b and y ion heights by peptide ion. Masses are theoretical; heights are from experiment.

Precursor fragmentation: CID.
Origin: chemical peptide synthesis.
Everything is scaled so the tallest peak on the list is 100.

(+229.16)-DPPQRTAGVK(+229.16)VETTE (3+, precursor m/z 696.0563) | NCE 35
345.197 23 b1
632.353 3 y10++
823.462 1 b5
871.486 100 y14++
935.525 1 y6

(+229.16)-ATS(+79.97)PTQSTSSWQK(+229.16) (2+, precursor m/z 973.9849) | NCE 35
301.207 1 b1
376.276 100 y1
402.255 3 b2
504.334 3 y2
569.253 2 b3
590.812 49 y8++
690.414 6 y3
773.361 2 y11++
777.446 5 y4
823.885 2 y12++
864.478 3 y5
895.412 9 b6
965.525 6 y6
1052.557 9 y7
1180.616 3 y8
1378.716 28 y10
1545.715 1 y11
1571.694 2 b12

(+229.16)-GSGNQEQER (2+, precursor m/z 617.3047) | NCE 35
175.119 8 y1
287.192 22 b1
374.224 18 b2
402.186 5 y6++
430.696 1 y7++
431.245 18 b3
432.220 75 y3
474.212 2 y8++
545.288 15 b4
561.263 10 y4
673.347 19 b5
689.321 5 y5
802.389 100 b6
803.364 35 y6
860.386 15 y7
930.448 32 b7
947.418 18 y8
1059.490 73 b8

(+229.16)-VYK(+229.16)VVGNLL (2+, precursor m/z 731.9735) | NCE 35
329.239 8 b1
474.818 37 b4++
492.302 4 b2
515.319 1 y5
524.352 58 b5++
552.863 14 b6++
609.884 100 b7++
666.426 59 b8++
849.560 7 b3
948.628 9 b4
971.645 5 y7
1047.697 7 b5
1104.718 3 b6
1134.708 16 y8
1218.761 2 b7

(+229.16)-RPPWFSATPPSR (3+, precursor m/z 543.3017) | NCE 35
175.119 11 y1
228.632 6 y4++
262.151 1 y2
290.692 2 b3++
359.204 7 y3
383.732 9 b4++
386.271 9 b1
456.257 52 y4
457.266 28 b5++
483.324 6 b2
500.782 17 b6++
524.764 2 y9++
536.300 16 b7++
557.304 17 y5
573.291 13 y10++
580.377 2 b3
586.824 100 b8++
621.817 22 y11++
628.341 21 y6
635.351 6 b9++
683.877 4 b10++
715.373 41 y7
727.393 38 b11++
766.456 4 b4
862.442 15 y8
913.525 2 b5
1000.557 1 b6
1048.521 2 y9
1071.594 2 b7
1145.574 1 y10
1172.641 9 b8
1242.627 4 y11

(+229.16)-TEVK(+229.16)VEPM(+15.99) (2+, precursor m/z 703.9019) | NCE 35
263.106 11 y2
331.218 2 b1
458.797 10 b4++
460.260 10 b2
508.331 12 b5++
559.329 10 b3
572.853 100 b6++
621.379 12 b7++
848.475 3 y5
916.587 5 b4
947.543 5 y6
1015.655 8 b5
1076.586 2 y7
1144.698 29 b6

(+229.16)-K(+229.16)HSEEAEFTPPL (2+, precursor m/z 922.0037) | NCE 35
326.207 51 y3
427.255 5 y4
570.824 6 b6++
587.428 5 b1
635.346 29 b7++
708.880 51 b8++
724.487 2 b2
759.404 100 b9++
807.930 26 b10++
856.456 14 b11++
903.446 6 y8
940.562 4 b4
1069.604 5 b5
1140.641 4 b6
1256.579 1 y11
1269.684 10 b7
1416.752 17 b8
1517.800 83 b9

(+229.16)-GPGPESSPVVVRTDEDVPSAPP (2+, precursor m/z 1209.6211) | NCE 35
468.245 2 y5
567.314 2 y6
667.361 8 b5
696.396 2 b12++
754.393 2 b6
804.433 20 b14++
841.425 4 b7
868.954 6 b15++
926.410 100 y9
976.002 34 b17++
1024.529 3 b18++
1037.547 7 b9
1066.529 3 y21++
1068.045 26 b19++
1103.563 94 b20++
1136.615 5 b10
1152.089 20 b21++
1183.559 2 y11
1235.683 2 b11
1282.627 2 y12
1577.817 4 y15
1607.859 5 b14
1664.849 2 y16
1751.881 3 y17
1851.929 8 b16
1950.997 7 b17
1977.976 1 y19